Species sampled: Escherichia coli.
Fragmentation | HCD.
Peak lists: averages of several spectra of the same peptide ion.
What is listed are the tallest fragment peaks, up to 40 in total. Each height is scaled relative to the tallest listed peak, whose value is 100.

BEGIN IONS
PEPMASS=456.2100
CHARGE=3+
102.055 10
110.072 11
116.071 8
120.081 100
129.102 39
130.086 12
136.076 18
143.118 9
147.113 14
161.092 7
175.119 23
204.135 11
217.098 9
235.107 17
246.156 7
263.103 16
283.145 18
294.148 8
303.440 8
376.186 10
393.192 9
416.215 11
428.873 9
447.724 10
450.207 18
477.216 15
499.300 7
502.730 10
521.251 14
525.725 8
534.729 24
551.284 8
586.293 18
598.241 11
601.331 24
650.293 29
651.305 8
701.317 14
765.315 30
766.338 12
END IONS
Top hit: QGLDSDAEKEM(ox)K (99%)
Modified residues: oxidation on M11 | Theoretical neutral mass: 1365.6082 Da | Cleavages seen: 6 of 11
Fragment annotation: 147.113 -> y1, 294.148 -> y2, 551.284 -> y4, 376.186 -> y6++, 477.216 -> y8++, 534.729 -> y9++, 129.102 -> y1-H2O, 130.086 -> y1-NH3, 502.730 -> y9-CH4SO++, 525.725 -> y9-H2O++, 598.241 -> b6-H2O, 450.207 -> parent-H2O+++, 102.055 -> immonium E